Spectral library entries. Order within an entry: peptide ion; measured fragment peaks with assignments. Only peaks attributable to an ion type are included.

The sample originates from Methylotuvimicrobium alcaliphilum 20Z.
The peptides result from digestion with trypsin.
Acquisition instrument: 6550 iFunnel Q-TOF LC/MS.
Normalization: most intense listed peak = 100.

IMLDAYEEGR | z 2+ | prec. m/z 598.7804
• 86.096;100 imm(L/I)
• 217.137;90 a2
• 245.131;49 b2
• 952.436;49 y8
• 839.353;36 y7
• 102.054;26 imm(E)
• 724.324;23 y6
• 653.286;19 y5
• 1083.471;11 y9
• 431.193;11 MLDA internal
• 589.785;10 precursor-H2O^2+
• 232.138;9 y2
• 467.710;9 y8-H2O^2+
Probability: 0.99

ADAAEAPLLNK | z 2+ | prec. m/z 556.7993
• 655.415;100 y6
• 584.376;92 y5
• 258.109;90 b3
• 784.457;66 y7
• 329.146;56 b4
• 261.156;37 y2
• 458.187;28 b5
• 855.487;27 y8
• 159.077;27 a2
• 529.224;26 b6
• 301.150;19 a4
• 143.081;19 AA internal
• 311.133;18 b4-H2O
• 211.144;14 PL internal
• 115.086;14 AA-CO internal
• 463.769;14 y9^2+
• 387.149;12 DAAE internal
• 228.133;11 LN internal
Probability: 0.99

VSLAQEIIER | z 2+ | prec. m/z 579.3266
• 86.096;100 imm(L/I)
• 72.080;48 imm(V)
• 282.181;23 b3-H2O
• 371.225;21 b4
• 858.464;21 y7
• 486.279;20 y8^2+
• 101.069;16 imm(Q)
• 659.368;15 y5
• 787.430;14 y6
• 159.112;14 a2
• 313.186;12 LAQ internal
• 530.331;11 y4
• 971.553;10 y8
• 300.188;10 b3
• 741.411;10 b7
Probability: 0.99